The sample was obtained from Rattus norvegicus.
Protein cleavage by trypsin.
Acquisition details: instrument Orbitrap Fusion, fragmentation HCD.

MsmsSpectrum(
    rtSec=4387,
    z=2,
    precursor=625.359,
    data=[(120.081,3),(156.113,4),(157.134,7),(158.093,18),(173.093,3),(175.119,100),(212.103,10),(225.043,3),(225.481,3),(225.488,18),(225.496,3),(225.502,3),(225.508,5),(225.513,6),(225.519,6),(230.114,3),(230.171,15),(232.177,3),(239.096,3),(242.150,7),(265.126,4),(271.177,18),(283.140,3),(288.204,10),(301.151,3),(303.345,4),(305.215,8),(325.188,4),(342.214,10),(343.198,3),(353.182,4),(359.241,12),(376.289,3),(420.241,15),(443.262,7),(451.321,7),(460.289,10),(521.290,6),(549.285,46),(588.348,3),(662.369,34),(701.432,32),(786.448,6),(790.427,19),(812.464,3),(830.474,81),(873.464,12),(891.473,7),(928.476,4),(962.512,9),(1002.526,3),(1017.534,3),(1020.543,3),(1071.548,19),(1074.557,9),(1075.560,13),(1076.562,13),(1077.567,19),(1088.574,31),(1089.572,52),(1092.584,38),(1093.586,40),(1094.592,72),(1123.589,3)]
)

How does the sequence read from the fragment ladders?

The precursor ion (m/z 625.359, charge 2+) has a neutral mass of 1248.703 Da.

The y ions, taken from the C-terminus, build up from water plus a proton (19.018):
y1 175.119: +156.101 = R
y2 288.204: +113.085 = L/I
y3 359.241: +71.037 = A
y4 460.289: +101.048 = T
y5 588.348: +128.059 = Q
y6 701.432: +113.084 = L/I
y7 830.474: +129.042 = E
The gap from the last y ion to the whole peptide (MH+) is 419.24, which corresponds to D with the terminal +304.21

b ions: N-terminus first, starting mass one proton (1.007):
b1 420.241: +419.234 = D with the terminal +304.21
b2 549.285: +129.044 = E
b3 662.369: +113.084 = L/I
b4 790.427: +128.058 = Q
b5 891.473: +101.046 = T
b6 962.512: +71.039 = A
From the last b ion to the whole peptide (MH+, less water): 269.19 = a gap, perhaps L/I + R

Assigned peptide (tmtpro)-DELQTALR, theoretical mass 1248.700 Da. Note that the steps do not separate L from I.

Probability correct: 0.99
Peak assignments: y1-NH3 158.09, internal-TA 173.09, y1 175.12, internal-QT-H2O 212.10, internal-QT 230.11, internal-LQ 242.15, y2-NH3 271.18, internal-QTA-H2O 283.14, y2 288.20, internal-QTA 301.15, cleaved tag 305.22, internal-LQT-H2O 325.19, y3-NH3 342.21, internal-LQT 343.20, y3 359.24, b1 420.24, y4-NH3 443.26, y4 460.29, a2 521.29, b2 549.29, y5 588.35, b3 662.37, y6 701.43, b4 790.43, y7-H2O 812.46, y7 830.47, b5-H2O 873.46, b5 891.47, b6 962.51